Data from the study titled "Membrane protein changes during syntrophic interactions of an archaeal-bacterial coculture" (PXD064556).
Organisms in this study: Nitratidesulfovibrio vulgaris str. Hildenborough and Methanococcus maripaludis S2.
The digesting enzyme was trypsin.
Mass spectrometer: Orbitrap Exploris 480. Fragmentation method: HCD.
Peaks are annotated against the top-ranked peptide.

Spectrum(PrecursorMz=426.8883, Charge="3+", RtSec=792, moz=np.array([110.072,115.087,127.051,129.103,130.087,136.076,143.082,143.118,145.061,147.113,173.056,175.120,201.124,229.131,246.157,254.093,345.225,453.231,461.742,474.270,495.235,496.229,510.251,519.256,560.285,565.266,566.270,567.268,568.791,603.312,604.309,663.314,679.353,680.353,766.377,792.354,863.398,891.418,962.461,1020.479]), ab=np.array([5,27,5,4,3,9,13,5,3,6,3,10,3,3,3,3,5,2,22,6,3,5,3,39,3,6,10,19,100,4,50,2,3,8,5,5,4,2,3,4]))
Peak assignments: 115.087 = a2 | 136.076 = Y immonium | 143.082 = b2 | 175.120 = y1 | 229.131 = y2-NH3 | 246.157 = y2 | 345.225 = y3 | 453.231 = y7-NH3++ | 461.742 = y7++ | 474.270 = y4 | 510.251 = y8-H2O++ | 519.256 = y8++ | 568.791 = y9++ | 603.312 = y5 | 604.309 = y10++ | 766.377 = y6 | 1020.479 = y8-NH3
Candidates:
1. AAVDRYEEVAR	0.99
PTMs: none
Formula: C54H87N17O19
Precursor error: +5.2 ppm
Cleavages seen: 10 of 10
From protein: N-acetylmuramoyl-L-alanine amidase (DVU_2371, Q729I0)
Precursor neutral mass: 1277.643 Da